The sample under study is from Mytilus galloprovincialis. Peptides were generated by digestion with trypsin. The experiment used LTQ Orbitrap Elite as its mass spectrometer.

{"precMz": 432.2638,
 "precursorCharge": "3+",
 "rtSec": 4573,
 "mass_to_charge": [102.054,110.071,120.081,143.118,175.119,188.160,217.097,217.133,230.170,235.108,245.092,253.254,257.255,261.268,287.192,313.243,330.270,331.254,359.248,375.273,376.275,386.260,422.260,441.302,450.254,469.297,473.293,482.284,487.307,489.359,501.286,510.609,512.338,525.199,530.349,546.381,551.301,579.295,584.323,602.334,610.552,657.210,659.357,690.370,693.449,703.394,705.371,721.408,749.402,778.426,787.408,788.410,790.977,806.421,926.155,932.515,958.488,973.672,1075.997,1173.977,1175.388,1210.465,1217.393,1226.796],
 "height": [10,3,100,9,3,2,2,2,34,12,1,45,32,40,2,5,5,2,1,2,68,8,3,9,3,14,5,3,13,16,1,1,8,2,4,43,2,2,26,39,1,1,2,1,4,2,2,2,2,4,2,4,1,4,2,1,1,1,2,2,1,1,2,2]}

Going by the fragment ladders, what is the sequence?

Given a precursor m/z of 432.2638 and a charge of 3+, the neutral mass equals 1293.770 Da.

y series, reading in from the C-terminus, initial value water plus a proton (19.018):
y1 376.275: +357.257 = K(+229.16)
y2 489.359: +113.084 = L/I
y3 546.381: +57.022 = G
y4 693.449: +147.068 = F
Last y -> MH+ (whole peptide): 601.33 = an open gap

Reading from the N-terminal end, the b series starts at a proton (1.007):
b2 487.307: +486.300 = a gap, perhaps E + K(+229.16)
b3 602.334: +115.027 = D
b4 749.402: +147.068 = F
b5 806.421: +57.019 = G
Going from the last b ion to the whole peptide (MH+ minus water): 470.35 = a gap, perhaps K(+229.16) + L/I

Combined: {486.300}DFGLK(tmt). These steps give only the mass of each gap. Leu and Ile weigh the same, so both are written L.

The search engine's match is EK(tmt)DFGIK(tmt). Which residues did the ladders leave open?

EK(tmt) accounts for the 486.300 gap (calc. 486.300).
Total: 1293.770 Da calculated, 1293.770 Da from the precursor.

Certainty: 0.99
Peak identities: a1+ = 102.054, imm F = 120.081, cleaved tag = 230.170, y1-NH3+ = 359.248, y1+ = 376.275, b2-H2O+ = 469.297, int(K(tmt)D) = 473.293, b2+ = 487.307, y2+ = 489.359, y3+ = 546.381, b3-H2O+ = 584.323, b3+ = 602.334, y4+ = 693.449, a4+ = 721.408, b4+ = 749.402, a5+ = 778.426, b5-H2O+ = 788.410, b5+ = 806.421